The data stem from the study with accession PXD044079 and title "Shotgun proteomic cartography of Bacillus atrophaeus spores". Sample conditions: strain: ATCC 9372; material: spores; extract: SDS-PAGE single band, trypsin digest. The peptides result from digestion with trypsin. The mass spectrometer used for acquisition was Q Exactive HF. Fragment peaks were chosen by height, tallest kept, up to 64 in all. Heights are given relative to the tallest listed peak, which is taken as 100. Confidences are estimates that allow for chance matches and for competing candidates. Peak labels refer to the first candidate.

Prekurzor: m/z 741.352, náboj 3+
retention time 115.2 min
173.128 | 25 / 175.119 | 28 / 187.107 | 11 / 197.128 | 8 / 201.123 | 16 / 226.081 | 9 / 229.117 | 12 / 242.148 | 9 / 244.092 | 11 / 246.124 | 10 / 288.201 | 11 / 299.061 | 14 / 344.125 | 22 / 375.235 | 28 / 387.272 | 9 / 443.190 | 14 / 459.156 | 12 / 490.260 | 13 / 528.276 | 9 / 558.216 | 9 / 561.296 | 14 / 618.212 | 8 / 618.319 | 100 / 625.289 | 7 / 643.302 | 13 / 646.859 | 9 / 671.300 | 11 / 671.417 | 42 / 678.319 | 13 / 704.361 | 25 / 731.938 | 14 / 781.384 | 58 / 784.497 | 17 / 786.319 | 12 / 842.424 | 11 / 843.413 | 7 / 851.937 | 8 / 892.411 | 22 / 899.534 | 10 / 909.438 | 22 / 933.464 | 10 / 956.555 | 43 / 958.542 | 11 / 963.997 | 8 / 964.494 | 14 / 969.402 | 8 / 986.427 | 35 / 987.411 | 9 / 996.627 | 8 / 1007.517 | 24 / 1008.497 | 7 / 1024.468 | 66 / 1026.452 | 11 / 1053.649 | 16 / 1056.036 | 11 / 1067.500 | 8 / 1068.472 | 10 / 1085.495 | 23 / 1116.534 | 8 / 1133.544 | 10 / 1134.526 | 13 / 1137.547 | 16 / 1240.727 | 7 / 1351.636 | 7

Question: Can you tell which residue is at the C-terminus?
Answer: Arginine [R].

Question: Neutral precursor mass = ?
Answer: 2221.034 Da. Working: subtract the proton mass 1.00728 from the m/z, then multiply by 3.

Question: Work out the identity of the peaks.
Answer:
| m/z | ion |
|---|---|
| 175.119 | y1+ +R |
| 288.201 | y2+ +L |
| 375.235 | y3+ +S |
| 490.260 | y4+ +D |
| 561.296 | y5+ +A |
| 618.319 | y6+ +G |
| 781.384 | y7+ +Y |
| 909.438 | y8+ +Q |
| 1024.468 | y9+ +D |
| 1137.547 | y10+ +I |
| 1351.636 | y12+ +DV |
| 201.123 | b2+ +SL |
| 528.276 | b6+ |
| 643.302 | b7+ +D |
| 986.427 | b10+ +PMD |
| 1085.495 | b11+ +V |
| 892.411 | y8-NH3+ |
| 625.289 | b7-H2O+ |
| 969.402 | b10-NH3+ |
| 1068.472 | b11-NH3+ |
| 173.128 | a2+ |
| 229.117 | int(ID) |
| 244.092 | int(DQ) |
| 344.125 | int(DPM) |
| 459.156 | int(DPMD) |
| 671.300 | int(PMDVID) |

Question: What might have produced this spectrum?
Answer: SLGNGVDPMDVIDQYGADSLR - very strong